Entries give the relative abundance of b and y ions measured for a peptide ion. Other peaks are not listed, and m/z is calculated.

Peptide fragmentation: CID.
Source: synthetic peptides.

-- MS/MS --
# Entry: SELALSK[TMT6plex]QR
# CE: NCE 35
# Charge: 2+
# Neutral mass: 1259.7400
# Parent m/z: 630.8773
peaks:
[522.840]=1000 y7++
[747.467]=210 y4
[587.361]=180 y8++
[601.319]=160 b6
[1086.636]=150 b8
[330.166]=130 b3
[860.552]=120 y5
[466.298]=100 y6++
[217.082]=90 b2
[401.203]=90 b4
[931.589]=90 y6
[430.779]=70 y5++
[514.287]=70 b5
[660.435]=60 y3
[958.577]=60 b7
[374.237]=40 y4++
[543.821]=30 b8++
[1044.673]=30 y7
[303.178]=20 y2
[479.792]=20 b7++

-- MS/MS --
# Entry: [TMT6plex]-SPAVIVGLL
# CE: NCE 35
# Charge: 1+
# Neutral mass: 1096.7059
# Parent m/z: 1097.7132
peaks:
[966.619]=1000 b8
[697.445]=850 b5
[796.513]=840 b6
[853.534]=680 b7
[584.361]=570 b4
[485.292]=170 b3
[781.518]=80 y8
[317.202]=30 b1

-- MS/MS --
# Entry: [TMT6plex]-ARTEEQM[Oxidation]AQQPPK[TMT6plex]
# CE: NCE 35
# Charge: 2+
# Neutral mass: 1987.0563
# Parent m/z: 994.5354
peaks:
[570.381]=1000 y3
[1418.690]=650 b10
[376.276]=320 y1
[816.441]=260 b5
[473.328]=160 y2
[1290.631]=140 b9
[687.399]=130 b4
[1172.630]=100 y8
[698.440]=90 y4
[709.848]=70 b10++
[897.536]=70 y6
[944.500]=70 b6
[1091.535]=50 b7
[1162.572]=50 b8
[826.498]=40 y5
[758.375]=30 b11++
[1301.672]=30 y9
[558.356]=20 b3
[645.819]=20 b9++
[844.435]=20 y12++
[1531.762]=20 y11
[301.207]=10 b1
[715.861]=10 y10++
[1044.571]=10 y7
[1515.742]=10 b11
[1612.795]=10 b12

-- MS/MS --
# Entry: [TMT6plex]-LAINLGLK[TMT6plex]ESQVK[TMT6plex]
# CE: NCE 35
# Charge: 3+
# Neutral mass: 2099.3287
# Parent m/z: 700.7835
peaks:
[641.418]=1000 b4
[787.488]=760 y10++
[879.548]=700 y12++
[705.958]=650 b9++
[673.924]=520 y8++
[414.291]=390 b2
[376.276]=380 y1
[813.503]=350 b11++
[343.254]=340 b1
[588.871]=340 y6++
[844.030]=340 y11++
[819.477]=310 y5
[863.037]=310 b12++
[690.435]=270 y4
[527.375]=260 b3
[749.474]=250 b10++
[475.344]=220 y2
[754.502]=220 b5
[730.466]=190 y9++
[811.524]=160 b6
[603.403]=130 y3
[924.608]=130 b7
[645.413]=100 y7++
[1176.735]=60 y6
[1346.841]=50 y8
[1410.908]=20 b9
[1281.866]=10 b8
[1289.819]=10 y7
[1573.968]=10 y10

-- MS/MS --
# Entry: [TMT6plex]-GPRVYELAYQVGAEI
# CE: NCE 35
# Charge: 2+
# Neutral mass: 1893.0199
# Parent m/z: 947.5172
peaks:
[881.970]=1000 b14++
[703.885]=900 b10++
[781.930]=680 b12++
[817.449]=560 b13++
[753.419]=460 b11++
[1278.704]=190 b9
[1406.763]=180 b10
[1115.641]=170 b8
[639.856]=140 b9++
[1044.604]=80 b7
[931.520]=70 b6
[1505.831]=70 b11
[558.324]=60 b8++
[488.271]=30 y5
[522.806]=30 b7++
[802.477]=30 b5
[1633.890]=30 b13
[616.330]=20 y6
[1562.853]=20 b12
[779.393]=10 y7
[1607.843]=10 y14